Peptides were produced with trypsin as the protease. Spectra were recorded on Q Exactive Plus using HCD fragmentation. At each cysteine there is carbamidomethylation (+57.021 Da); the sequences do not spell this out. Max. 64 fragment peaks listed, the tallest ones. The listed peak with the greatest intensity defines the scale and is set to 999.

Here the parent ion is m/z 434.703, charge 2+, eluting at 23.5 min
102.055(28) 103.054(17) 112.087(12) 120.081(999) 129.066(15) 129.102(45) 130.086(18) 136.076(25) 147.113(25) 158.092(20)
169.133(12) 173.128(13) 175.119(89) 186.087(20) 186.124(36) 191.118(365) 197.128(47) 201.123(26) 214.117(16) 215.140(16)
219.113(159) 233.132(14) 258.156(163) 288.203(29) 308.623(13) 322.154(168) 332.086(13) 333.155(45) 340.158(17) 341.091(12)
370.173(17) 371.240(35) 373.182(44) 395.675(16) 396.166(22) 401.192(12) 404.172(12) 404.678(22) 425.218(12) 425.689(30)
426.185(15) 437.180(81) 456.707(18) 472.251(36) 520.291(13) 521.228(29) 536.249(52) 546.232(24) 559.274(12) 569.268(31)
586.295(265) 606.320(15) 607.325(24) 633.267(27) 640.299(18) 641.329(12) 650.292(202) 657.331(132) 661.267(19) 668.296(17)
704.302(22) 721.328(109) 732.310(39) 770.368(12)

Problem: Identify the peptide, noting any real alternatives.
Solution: FANVDM(ox)R 0.99

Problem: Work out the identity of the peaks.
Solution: imm(R-NH3) (112.087); imm(F) (120.081); y1-NH3 (158.092); y1 (175.119); internal AN (186.087); internal NV-CO (186.124); a2 (191.118); internal NV (214.117); b2 (219.113); y2-CH4SO (258.156); y2 (322.154); b3 (333.155); y3-CH4SO (373.182); parent-NH3^2 (426.185); y3 (437.180); y4-CH4SO (472.251); y4 (536.249); y5-CH4SO (586.295); y5-NH3 (633.267); y5 (650.292); y6-CH4SO (657.331); y6-NH3 (704.302); y6 (721.328)

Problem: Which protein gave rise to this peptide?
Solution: 30S ribosomal protein S9, chloroplastic (AXG93_1904s1010, A0A176VMS0), residues 90 to 96; the same sequence is also encoded elsewhere (other genes: 3).

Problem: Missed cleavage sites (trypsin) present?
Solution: No.